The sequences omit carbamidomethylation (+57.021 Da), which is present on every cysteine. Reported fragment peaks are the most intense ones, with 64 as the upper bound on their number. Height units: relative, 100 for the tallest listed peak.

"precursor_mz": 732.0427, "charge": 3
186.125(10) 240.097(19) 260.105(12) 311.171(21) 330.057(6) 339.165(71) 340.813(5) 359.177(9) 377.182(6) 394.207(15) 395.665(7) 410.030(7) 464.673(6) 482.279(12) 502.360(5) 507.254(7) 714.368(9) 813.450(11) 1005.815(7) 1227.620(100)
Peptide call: (pyro)-QQVMQIAGKPSTEVTMVHAR
Posterior probability: 90%
Mods: cyclisation to pyroglutamate on the N-terminus
Molecular formula: C93H156N28O29S2
Mass error: +1.3 ppm
Bond coverage: 6 of 19
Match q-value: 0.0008
Precursor neutral mass: 2193.106 Da
Residues the ladder does not order: Q1-Q2, M4-K9, P10-E13, T15-M16, V17-R20
Interpreted peaks: 1227.620 is y11 | 339.165 is b3 | 311.171 is a3 | 240.097 is b2 | 260.105 is MQ internal | 482.279 is y4 | 813.450 is y7 | 186.125 is GK internal | 359.177 is QVM internal | 714.368 is y6

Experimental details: The protein sample was treated with trypsin for digestion.